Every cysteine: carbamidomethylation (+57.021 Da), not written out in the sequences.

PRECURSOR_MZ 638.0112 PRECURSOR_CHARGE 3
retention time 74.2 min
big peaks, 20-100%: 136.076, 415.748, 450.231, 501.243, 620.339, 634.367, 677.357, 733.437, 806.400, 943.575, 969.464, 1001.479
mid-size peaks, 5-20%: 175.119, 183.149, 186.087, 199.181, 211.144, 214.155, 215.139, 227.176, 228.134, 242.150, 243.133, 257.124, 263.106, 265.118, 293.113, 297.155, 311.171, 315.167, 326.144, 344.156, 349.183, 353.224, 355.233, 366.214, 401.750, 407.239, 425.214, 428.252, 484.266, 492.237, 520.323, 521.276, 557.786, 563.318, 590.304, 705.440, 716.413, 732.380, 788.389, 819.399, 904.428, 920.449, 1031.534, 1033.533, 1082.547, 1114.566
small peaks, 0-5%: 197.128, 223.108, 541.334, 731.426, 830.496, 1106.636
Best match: VLGHLNVPIYEGGLTSSR
Match confidence: 99%
Alternatives: none found
Elemental formula: C85H138N24O26 | Monoisotopic mass: 1911.0214 Da | Share of listed intensity explained: 59% | Bonds covered: 13 of 17 | Neutral mass: 1911.012 Da | Order not fixed by the main ion series: V1-H4
Peak labels:
m/z 136.076: imm Y
m/z 175.119: y1+
m/z 183.149: internal PI-CO
m/z 197.128: internal VP
m/z 211.144: internal PI
m/z 215.139: internal LT
m/z 228.134: internal LN
m/z 265.118: internal YE-CO
m/z 293.113: internal YE
m/z 311.171: internal NVP
m/z 349.183: y3+
m/z 407.239: b4+
m/z 415.748: b8++
m/z 450.231: y4+
m/z 520.323: b5+
m/z 563.318: y5+
m/z 590.304: y11++
m/z 620.339: y6+
m/z 634.367: b6+
m/z 677.357: y7+
m/z 705.440: a7+
m/z 716.413: b7-NH3+
m/z 733.437: b7+
m/z 788.389: y8-H2O+
m/z 806.400: y8+
m/z 830.496: b8+
m/z 943.575: b9+
m/z 969.464: y9+
m/z 1082.547: y10+
m/z 1106.636: b10+

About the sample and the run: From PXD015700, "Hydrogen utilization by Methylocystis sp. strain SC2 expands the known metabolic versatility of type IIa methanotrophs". The sample derives from Methylocystis hydrogenophila. Sample conditions: strain: SC2; material: cells. Proteolysis: trypsin. The data come from Q Exactive.